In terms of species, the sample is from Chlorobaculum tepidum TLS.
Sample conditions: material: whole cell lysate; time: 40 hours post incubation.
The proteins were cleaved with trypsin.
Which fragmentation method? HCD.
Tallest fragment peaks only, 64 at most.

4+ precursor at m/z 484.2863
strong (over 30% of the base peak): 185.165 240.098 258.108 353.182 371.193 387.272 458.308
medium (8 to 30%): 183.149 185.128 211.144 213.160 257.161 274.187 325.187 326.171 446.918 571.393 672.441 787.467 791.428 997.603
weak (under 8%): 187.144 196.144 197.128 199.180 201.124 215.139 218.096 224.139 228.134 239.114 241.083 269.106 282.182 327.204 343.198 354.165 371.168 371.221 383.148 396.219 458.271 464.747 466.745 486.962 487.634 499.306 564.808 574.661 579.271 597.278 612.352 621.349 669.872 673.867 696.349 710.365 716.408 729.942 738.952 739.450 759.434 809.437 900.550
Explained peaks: 458.308 y4 | 185.165 a2 | 387.272 y3 | 183.149 int(PI-CO) | 787.467 y7 | 997.603 y9 | 274.187 y2 | 571.393 y5 | 326.171 int(PID) | 791.428 b7-H2O | 672.441 y6 | 213.160 b2 | 211.144 int(PI) | 257.161 y2-NH3 | 185.128 int(LA) | 228.134 int(IN) | 396.219 b7-H2O++ | 729.942 y13-H2O++ | 269.106 int(MH) | 187.144 int(TI-CO) | 239.114 int(HT) | 696.349 b6 | 612.352 y16+++ | 215.139 int(TI) | 197.128 int(TI-H2O) | 327.204 b3 | 499.306 y9++ | 383.148 int(NMH) | 574.661 y15+++ | 809.437 b7 | 900.550 y8 | 673.867 b12-NH3++ | 738.952 y13++
Candidate: VINMHTIKPIDTLAIVR (0.99)
Formula: C87H152N24O23S | Error: -1.1 ppm | Protein: Transketolase, C-terminal subunit (CT0804, Q8KE86) | Location: 234-250 | Neutral mass: 1933.116 Da | Stretches of unproven order: H5-T6, V16-R17